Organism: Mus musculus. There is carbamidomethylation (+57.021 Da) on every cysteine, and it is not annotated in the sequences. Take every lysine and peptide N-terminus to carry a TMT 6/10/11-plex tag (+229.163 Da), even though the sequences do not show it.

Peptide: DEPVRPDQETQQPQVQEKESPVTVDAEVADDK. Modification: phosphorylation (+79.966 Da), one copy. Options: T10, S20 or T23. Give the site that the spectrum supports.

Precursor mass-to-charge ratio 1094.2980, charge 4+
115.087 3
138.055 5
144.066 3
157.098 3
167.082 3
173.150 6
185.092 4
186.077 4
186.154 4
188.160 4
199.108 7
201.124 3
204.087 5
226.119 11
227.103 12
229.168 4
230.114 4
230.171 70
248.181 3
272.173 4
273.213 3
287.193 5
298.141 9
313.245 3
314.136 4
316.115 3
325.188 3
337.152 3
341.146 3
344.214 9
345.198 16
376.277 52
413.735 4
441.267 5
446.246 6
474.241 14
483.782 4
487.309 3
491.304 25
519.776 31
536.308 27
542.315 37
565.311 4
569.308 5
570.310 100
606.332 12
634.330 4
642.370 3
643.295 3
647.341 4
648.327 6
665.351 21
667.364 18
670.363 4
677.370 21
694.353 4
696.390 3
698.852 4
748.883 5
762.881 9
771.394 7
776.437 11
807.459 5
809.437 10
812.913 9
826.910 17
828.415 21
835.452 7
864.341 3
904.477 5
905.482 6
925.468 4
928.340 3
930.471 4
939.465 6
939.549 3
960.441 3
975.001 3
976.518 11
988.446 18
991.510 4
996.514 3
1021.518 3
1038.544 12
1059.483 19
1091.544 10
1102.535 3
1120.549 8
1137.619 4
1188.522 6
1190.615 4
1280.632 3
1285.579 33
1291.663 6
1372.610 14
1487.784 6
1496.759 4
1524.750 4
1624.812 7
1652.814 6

Assigned site S20: DEPVRPDQETQQPQVQEKES[+79.9663]PVTVDAEVADDK. S20 fits y10 at 1291.663 and y12 at 1487.784; the alternative, T23, fails to. The signal assigned to b11++ at 762.881, b12++ at 826.910 and b12 at 1652.814 is compatible with S20 and not with T10.

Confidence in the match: 99%
Marked peaks:
230.171,tag ion
316.115,int. DAE
325.188,int. PQV
341.146,int. PDQ
345.198,b1
376.277,y1
413.735,b5++
446.246,a2
474.241,b2
491.304,y2
519.776,b7++
565.311,int. PVRPD
606.332,y3
642.370,a4
648.327,b9++
670.363,b4
677.370,y4
698.852,b10++
762.881,b11++
776.437,y5
809.437,b5-NH3
826.910,b12++
905.482,y6
939.465,b14++
939.549,int. PQVQEK
976.518,y7
1021.518,b7-NH3
1038.544,b7
1091.544,y8
1190.615,y9
1291.663,y10
1487.784,y12
1496.759,a11
1524.750,b11
1624.812,a12
1652.814,b12